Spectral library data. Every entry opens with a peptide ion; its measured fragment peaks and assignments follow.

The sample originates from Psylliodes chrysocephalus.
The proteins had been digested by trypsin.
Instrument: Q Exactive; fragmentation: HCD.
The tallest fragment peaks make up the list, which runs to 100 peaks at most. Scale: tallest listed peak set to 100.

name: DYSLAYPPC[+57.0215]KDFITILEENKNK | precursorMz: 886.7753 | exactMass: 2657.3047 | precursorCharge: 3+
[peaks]
[187.14, 3] = internal IT-CO
[201.12, 4] = internal SL
[215.14, 2] = internal IT
[233.13, 2] = internal YP-CO
[243.14, 2]
[251.10, 21] = a(2)
[254.15, 2] = internal SLA-H2O
[261.12, 2] = internal YP
[261.16, 5] = y(2)
[272.16, 6] = internal SLA
[279.10, 11] = b(2)
[346.18, 3]
[348.12, 18] = b(3)-H2O
[350.13, 2]
[366.13, 17] = b(3)
[369.18, 2]
[387.19, 3]
[389.25, 2] = y(3)
[392.15, 2]
[419.16, 3]
[433.21, 2]
[435.22, 3] = internal YSLA
[437.17, 2]
[437.73, 3] = y(7) 2+
[461.20, 14] = b(4)-H2O
[463.22, 4]
[479.21, 6] = b(4)
[483.24, 5] = internal PPC[+57.0215]K
[487.22, 2]
[494.28, 2] = y(8) 2+
[503.29, 5] = y(4)
[504.25, 2]
[522.26, 5] = a(5)
[532.24, 9] = b(5)-H2O
[544.80, 3] = y(9) 2+
[550.25, 21] = b(5)
[579.25, 2]
[598.27, 7] = internal PPC[+57.0215]KD
[614.32, 2]
[615.30, 2]
[632.34, 5] = y(5)
[649.34, 4]
[655.79, 3] = b(11) 2+
[668.29, 2]
[685.32, 2] = a(6)
[695.30, 4] = b(6)-H2O
[713.31, 6] = b(6)
[717.34, 2]
[728.35, 2]
[729.33, 2]
[743.36, 2] = y(6)-H2O
[744.36, 2]
[745.34, 3]
[761.38, 13] = y(6)
[794.42, 2]
[827.38, 2] = b(14)-H2O 2+
[836.39, 2] = b(14) 2+
[843.43, 3]
[857.44, 2] = y(7)-NH3
[858.42, 6]
[874.46, 18] = y(7)
[891.94, 2]
[900.45, 4]
[909.46, 2]
[916.46, 2] = y(15)-NH3 2+
[924.98, 10] = y(15) 2+
[941.45, 4]
[942.47, 2]
[956.48, 2]
[959.47, 5]
[964.50, 7] = y(16)-H2O 2+
[965.00, 14] = y(16)-NH3 2+
[973.03, 2]
[973.51, 100] = y(16) 2+
[974.99, 2]
[987.55, 7] = y(8)
[1046.04, 2] = y(17)-H2O 2+
[1046.53, 3] = y(17)-NH3 2+
[1054.53, 2]
[1055.04, 18] = y(17) 2+
[1071.56, 2] = y(9)-NH3
[1072.56, 3]
[1088.59, 17] = y(9)
[1090.56, 12] = y(18) 2+
[1147.10, 4] = y(19) 2+
[1185.64, 3]
[1190.62, 4] = y(20) 2+
[1191.11, 6]
[1191.59, 3]
[1201.67, 3] = y(10)
[1254.67, 2]
[1310.57, 3] = b(11)
[1314.67, 2]
[1348.75, 3] = y(11)
[1349.74, 2]
[1443.72, 2]
[1457.65, 7] = b(12)
[1463.76, 2]
[1848.95, 2] = y(15)
[1849.96, 3] = y(15) isotope
Confidence in the match: near certain, 99%

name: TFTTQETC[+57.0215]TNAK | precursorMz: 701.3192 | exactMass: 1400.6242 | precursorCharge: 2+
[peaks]
[101.07, 5] = immonium Q
[110.07, 6]
[111.00, 3]
[120.08, 6] = immonium F
[126.69, 3]
[130.09, 4] = y(1)-NH3
[136.08, 5]
[155.16, 3]
[162.33, 3]
[175.12, 14]
[185.09, 6] = internal TT-H2O
[203.10, 3] = internal TT
[218.15, 3] = y(2)
[221.11, 5]
[221.13, 100] = a(2)
[222.31, 4]
[226.12, 6]
[230.11, 6] = internal TQ
[235.14, 22]
[249.12, 43] = b(2)
[258.11, 3] = internal QE
[265.12, 3]
[293.11, 6]
[305.12, 5]
[332.16, 4] = b(3)-H2O
[350.17, 7] = b(3)
[355.16, 13]
[359.15, 3] = internal TQE
[391.75, 4]
[433.20, 5] = b(4)-H2O
[467.21, 4] = y(8)-H2O 2+
[476.22, 3] = y(8) 2+
[498.76, 21]
[543.25, 4]
[546.24, 4]
[555.81, 5]
[559.25, 11]
[559.75, 3]
[566.69, 3]
[568.25, 4] = y(10)-H2O 2+
[570.80, 88]
[593.26, 13] = y(5)
[648.82, 3]
[691.26, 4]
[692.36, 28]
[692.85, 14]
[694.32, 20] = y(6)
[786.43, 17]
[788.42, 5]
[823.36, 27] = y(7)
[859.46, 15]
[915.46, 12]
[934.39, 7] = y(8)-NH3
[951.41, 15] = y(8)
[952.43, 6]
[996.51, 4]
[1052.45, 24] = y(9)
[1140.58, 18]
[1153.51, 32] = y(10)
[1154.50, 12]
Confidence in the match: near certain, 99%

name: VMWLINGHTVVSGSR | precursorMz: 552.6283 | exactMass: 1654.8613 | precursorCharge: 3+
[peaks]
[120.08, 72]
[129.10, 21]
[130.07, 7]
[132.08, 8]
[136.08, 7]
[141.10, 3]
[143.12, 18]
[147.11, 4]
[155.12, 91]
[159.09, 71] = immonium W
[170.06, 10]
[175.12, 29] = y(1)
[183.11, 7] = internal TV-H2O
[185.16, 18]
[186.12, 11]
[187.09, 4]
[199.18, 14] = internal LI-CO
[201.12, 3] = internal TV
[203.12, 100] = a(2)
[213.16, 13]
[214.12, 3]
[227.18, 9] = internal LI
[228.14, 7] = internal IN
[231.12, 30] = b(2)
[255.15, 15]
[271.18, 3]
[272.18, 43] = internal WL-CO
[272.67, 7]
[283.14, 3]
[285.16, 4] = internal ING
[288.20, 45]
[290.08, 3]
[290.13, 11] = internal MW-CO
[298.65, 13]
[300.17, 32] = internal WL
[305.10, 4]
[318.13, 15] = internal MW
[319.17, 4] = y(3)
[324.15, 11]
[399.23, 7]
[406.21, 21] = y(4)
[412.72, 8] = y(8)-H2O 2+
[417.19, 7] = b(3)
[417.25, 47]
[419.12, 10]
[421.73, 14] = y(8) 2+
[422.22, 4]
[431.21, 4] = internal MWL
[441.23, 8] = y(9)-H2O 2+
[450.24, 4] = y(9) 2+
[470.25, 9]
[489.74, 3]
[498.25, 10] = y(10)-H2O 2+
[505.27, 25] = y(5)
[507.26, 33] = y(10) 2+
[516.31, 45]
[526.30, 4]
[543.33, 29]
[546.29, 3]
[554.80, 16] = y(11)-H2O 2+
[563.80, 51] = y(11) 2+
[569.28, 4]
[581.24, 7]
[604.34, 19] = y(6)
[611.34, 13] = y(12)-H2O 2+
[613.33, 21]
[620.34, 48] = y(12) 2+
[630.36, 94]
[641.32, 13]
[682.29, 3]
[692.27, 8]
[695.86, 3]
[697.31, 10]
[701.40, 4]
[704.37, 11] = y(13)-H2O 2+
[704.87, 23] = y(13)-NH3 2+
[705.38, 53] = y(7)
[706.40, 13]
[710.28, 31]
[713.38, 39] = y(13) 2+
[726.41, 7]
[743.44, 10]
[746.36, 12]
[778.90, 7] = y(14) 2+
[779.40, 9] = y(14) 2+ isotope
[783.43, 15]
[796.38, 4]
[800.47, 20]
[816.42, 11]
[842.45, 12] = y(8)
[857.35, 4]
[886.38, 3]
[896.36, 8]
[899.47, 24] = y(9)
[914.37, 45]
[985.51, 3]
[1013.51, 31] = y(10)
[1027.45, 10]
[1126.60, 21] = y(11)
[1553.90, 6]
Confidence in the match: near certain, 99%

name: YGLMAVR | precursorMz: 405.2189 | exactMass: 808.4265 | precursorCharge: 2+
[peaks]
[58.00, 2]
[70.07, 13]
[72.08, 12] = immonium V
[84.05, 2]
[84.08, 5]
[86.10, 78] = immonium L/I
[87.06, 2]
[102.06, 1]
[104.05, 2] = immonium M
[110.07, 3]
[119.05, 3]
[120.08, 11]
[129.07, 2]
[129.10, 10]
[130.07, 1]
[130.09, 5]
[131.12, 8]
[136.08, 100] = immonium Y
[143.12, 3]
[147.11, 11]
[148.08, 4]
[157.13, 1]
[158.09, 2] = y(1)-NH3
[167.05, 3]
[169.13, 3]
[171.15, 3]
[173.09, 1]
[175.12, 14] = y(1)
[183.11, 2]
[183.15, 6]
[193.10, 8] = a(2)
[197.13, 9]
[199.14, 3]
[199.18, 2]
[201.12, 4]
[207.11, 3]
[211.14, 4]
[217.14, 5] = internal LM-CO
[221.09, 19] = b(2)
[228.13, 5]
[235.14, 6]
[240.13, 3]
[245.13, 2] = internal LM
[246.13, 8]
[257.09, 6]
[257.16, 4] = y(2)-NH3
[260.20, 4]
[271.18, 1]
[274.12, 21]
[274.19, 3] = y(2)
[289.16, 2]
[292.13, 21]
[295.18, 2] = y(5) 2+
[325.19, 2]
[328.20, 1] = y(3)-NH3
[334.18, 4] = b(3)
[339.20, 4]
[345.22, 18] = y(3)
[348.68, 9]
[357.25, 10]
[385.65, 1]
[396.71, 4] = parent-NH3 2+
[397.21, 2]
[407.23, 2]
[452.23, 2]
[470.33, 3]
[471.29, 3]
[476.26, 24] = y(4)
[501.81, 1]
[513.32, 2]
[545.34, 2]
[546.34, 4]
[584.37, 2]
[589.35, 10] = y(5)
[599.30, 2]
[646.37, 20] = y(6)
Confidence in the match: near certain, 99%

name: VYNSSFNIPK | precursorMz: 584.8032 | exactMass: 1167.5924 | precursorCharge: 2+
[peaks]
[84.05, 4]
[84.08, 8] = immonium K-NH3
[86.10, 33] = immonium L/I
[87.06, 7] = immonium N
[101.07, 2]
[102.06, 6]
[104.05, 2]
[110.07, 5]
[115.05, 5]
[120.08, 18] = immonium F
[129.10, 15] = y(1)-H2O
[130.09, 7] = y(1)-NH3
[136.07, 2]
[136.08, 99] = immonium Y
[146.08, 3]
[146.10, 3]
[146.33, 7]
[146.35, 9]
[147.11, 18] = y(1)
[155.08, 2]
[159.09, 5]
[173.09, 2]
[175.12, 32]
[183.11, 2]
[185.16, 4]
[199.11, 2]
[201.12, 4]
[202.08, 4] = internal NS
[213.16, 6]
[215.14, 2]
[226.12, 5]
[226.16, 6] = y(2)-H2O
[228.13, 4] = internal NI
[229.12, 5]
[233.09, 3]
[233.17, 14]
[235.12, 2]
[235.12, 2]
[235.14, 100] = a(2)
[244.09, 7]
[244.17, 50] = y(2)
[244.19, 2]
[260.20, 4]
[261.09, 2]
[261.16, 5]
[262.12, 2] = internal FN
[263.14, 27] = b(2)
[272.17, 5]
[278.11, 12] = internal YN
[283.14, 2]
[293.11, 2]
[294.18, 4]
[312.19, 8]
[326.17, 2]
[349.15, 3]
[357.25, 5] = y(3)
[370.24, 4]
[372.18, 2]
[372.22, 20]
[377.18, 2] = b(3)
[383.27, 4]
[411.26, 9]
[418.18, 4]
[428.26, 29]
[429.27, 4]
[436.18, 6] = internal NSSF
[471.29, 6] = y(4)
[523.34, 3]
[524.33, 6]
[532.23, 4]
[533.20, 2]
[541.35, 7]
[542.34, 12]
[549.27, 4]
[550.22, 7]
[566.35, 9]
[567.35, 30]
[618.37, 6]
[629.26, 4]
[646.29, 7]
[663.31, 13]
[674.43, 2]
[675.42, 3]
[688.35, 2]
[697.42, 4]
[705.39, 8] = y(6)
[745.36, 4]
[763.39, 2]
[780.42, 2]
[792.43, 17] = y(7)
[826.37, 4]
[844.43, 2]
[889.44, 7] = y(8)-NH3
[893.43, 3]
[906.47, 37] = y(8)
[906.66, 2]
[909.40, 15]
[1052.50, 2] = y(9)-NH3
[1056.48, 4]
[1069.52, 7] = y(9)
Confidence in the match: near certain, 99%